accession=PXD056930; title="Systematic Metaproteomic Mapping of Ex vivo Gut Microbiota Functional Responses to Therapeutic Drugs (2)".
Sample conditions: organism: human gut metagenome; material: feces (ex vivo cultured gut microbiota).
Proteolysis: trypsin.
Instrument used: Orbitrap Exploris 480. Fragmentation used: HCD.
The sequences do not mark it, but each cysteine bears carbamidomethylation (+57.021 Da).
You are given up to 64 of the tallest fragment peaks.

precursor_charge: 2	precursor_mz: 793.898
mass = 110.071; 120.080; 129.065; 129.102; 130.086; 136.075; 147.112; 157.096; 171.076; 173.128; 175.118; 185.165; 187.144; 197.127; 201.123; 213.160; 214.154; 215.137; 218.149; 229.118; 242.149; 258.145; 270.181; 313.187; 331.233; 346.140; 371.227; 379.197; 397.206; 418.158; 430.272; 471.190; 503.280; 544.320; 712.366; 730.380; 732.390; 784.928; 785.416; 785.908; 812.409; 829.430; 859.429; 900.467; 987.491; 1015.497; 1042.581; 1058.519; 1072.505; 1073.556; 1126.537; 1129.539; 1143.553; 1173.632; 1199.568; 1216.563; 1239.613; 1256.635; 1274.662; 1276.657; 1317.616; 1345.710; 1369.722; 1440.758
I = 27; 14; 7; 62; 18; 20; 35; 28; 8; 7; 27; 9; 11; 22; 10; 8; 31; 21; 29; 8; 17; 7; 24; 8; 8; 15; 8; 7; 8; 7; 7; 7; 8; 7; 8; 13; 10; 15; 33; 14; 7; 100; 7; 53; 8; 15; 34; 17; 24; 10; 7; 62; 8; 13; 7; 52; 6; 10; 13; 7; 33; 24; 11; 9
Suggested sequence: GVLTSGGDAPGMNAAIR
Conf.: very high
Not ruled out: none close
Modified residues: none
Molecular formula: C65H111N21O23S
Specificity: one end was not made by the enzyme
Residues the ladder does not order: G1-V2, P10-M12, A14-I16
Matched peaks:
y8: 829.430
a2: 129.102
y12: 1129.539
y9: 900.467
y13: 1216.563
y14: 1317.616
b2: 157.096
y1: 175.118
b3: 270.181
y11: 1072.505
int. LT-H2O: 197.127
int. LT: 215.137
y10: 1015.497
int. LT-CO: 187.144
int. VL-CO: 185.165
b4: 371.227
int. VL: 213.160
y4: 430.272
y5: 544.320
y8-NH3: 812.409